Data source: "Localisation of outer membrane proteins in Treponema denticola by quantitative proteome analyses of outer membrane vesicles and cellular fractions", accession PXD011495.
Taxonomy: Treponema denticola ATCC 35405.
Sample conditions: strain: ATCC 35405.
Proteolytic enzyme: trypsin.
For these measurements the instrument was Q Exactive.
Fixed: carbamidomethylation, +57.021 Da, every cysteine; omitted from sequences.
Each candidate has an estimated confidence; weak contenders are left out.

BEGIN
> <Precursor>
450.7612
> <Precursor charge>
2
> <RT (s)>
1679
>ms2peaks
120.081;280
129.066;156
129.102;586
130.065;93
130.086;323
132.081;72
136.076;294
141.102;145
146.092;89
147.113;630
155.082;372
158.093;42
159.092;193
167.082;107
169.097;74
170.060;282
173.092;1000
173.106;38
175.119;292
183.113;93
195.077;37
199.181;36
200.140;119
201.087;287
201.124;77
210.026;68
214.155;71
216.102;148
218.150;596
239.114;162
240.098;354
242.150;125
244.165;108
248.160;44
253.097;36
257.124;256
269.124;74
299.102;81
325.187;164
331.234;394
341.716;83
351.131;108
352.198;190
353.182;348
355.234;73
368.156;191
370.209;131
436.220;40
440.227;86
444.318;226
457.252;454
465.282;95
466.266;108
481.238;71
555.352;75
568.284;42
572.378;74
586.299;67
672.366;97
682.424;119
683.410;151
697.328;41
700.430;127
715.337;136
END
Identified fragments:
129.10  y1-H2O
130.09  y1-NH3
147.11  y1
173.09  a2
200.14  y2-H2O
201.09  b2
201.12  y2-NH3
218.15  y2
331.23  y3
355.23  int QIL
370.21  int QQI
444.32  y4
555.35  y5-NH3
572.38  y5
683.41  y6-NH3
700.43  y6
Putative peptide: AEQQILAK (confidence 0.99)
Calculated monoisotopic mass: 899.5076 Da | Backbone bonds with an ion: 6 of 7 | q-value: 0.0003 | From protein: Phosphoglycerate kinase (pgk, P62421) | Residues: 147-154 | Order not fixed by the main ion series: A1-E2